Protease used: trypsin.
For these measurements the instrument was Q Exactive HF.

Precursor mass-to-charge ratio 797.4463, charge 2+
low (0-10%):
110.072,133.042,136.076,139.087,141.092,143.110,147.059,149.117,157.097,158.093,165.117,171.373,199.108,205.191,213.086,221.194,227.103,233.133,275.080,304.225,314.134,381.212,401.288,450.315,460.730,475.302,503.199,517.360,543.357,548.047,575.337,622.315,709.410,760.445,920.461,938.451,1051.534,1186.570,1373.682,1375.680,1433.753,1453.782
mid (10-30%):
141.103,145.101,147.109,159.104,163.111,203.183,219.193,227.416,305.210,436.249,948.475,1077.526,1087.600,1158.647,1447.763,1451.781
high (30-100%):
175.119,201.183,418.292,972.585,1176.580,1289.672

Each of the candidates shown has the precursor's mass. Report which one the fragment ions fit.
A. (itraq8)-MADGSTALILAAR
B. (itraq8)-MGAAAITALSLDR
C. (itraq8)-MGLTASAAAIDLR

A
How many b and y ions does each candidate match? 9 for A, 3 for B and 3 for C.

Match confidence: confident, 99%
Annotation: y1+ 175.119, y5+ 543.357, y10+ 972.585, y11+ 1087.600, y12+ 1158.647, b1+ 436.249, b3+ 622.315, b7+ 938.451, b8+ 1051.534, y1-NH3+ 158.093, b7-H2O+ 920.461, cleaved tag 305.210